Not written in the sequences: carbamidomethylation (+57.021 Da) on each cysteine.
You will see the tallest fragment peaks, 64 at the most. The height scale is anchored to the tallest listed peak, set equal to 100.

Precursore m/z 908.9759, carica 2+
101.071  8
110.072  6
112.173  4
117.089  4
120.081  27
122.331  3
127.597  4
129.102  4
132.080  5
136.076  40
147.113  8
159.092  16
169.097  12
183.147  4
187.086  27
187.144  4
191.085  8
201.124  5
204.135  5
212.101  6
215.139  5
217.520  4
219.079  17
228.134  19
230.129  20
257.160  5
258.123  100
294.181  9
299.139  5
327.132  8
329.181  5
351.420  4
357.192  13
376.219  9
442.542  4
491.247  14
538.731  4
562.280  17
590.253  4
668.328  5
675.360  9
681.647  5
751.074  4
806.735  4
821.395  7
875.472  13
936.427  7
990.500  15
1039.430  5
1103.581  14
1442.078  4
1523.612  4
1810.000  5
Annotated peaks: 258.123 [b2], 230.129 [a2], 228.134 [int. VQ], 562.280 [y5], 159.092 [immonium W], 990.500 [y9], 491.247 [y4], 1103.581 [y10], 357.192 [b3], 875.472 [y8], 376.219 [y3], 675.360 [y6], 101.071 [immonium Q], 147.113 [y1], 257.160 [y2-H2O], 201.124 [int. SL], 329.181 [int. VQT], 129.102 [y1-H2O]
Likeliest peptide: AWVQTQIDSLLADTQK
Reliability: firm, 99%
Lower-ranked matches: none close
Mass error: +0.3 ppm | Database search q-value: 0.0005

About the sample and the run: The peptides come from proteins digested with trypsin. MS/MS acquired on Q Exactive. Multiply charged fragments may be listed at their singly charged m/z, since the data were charge-deconvoluted.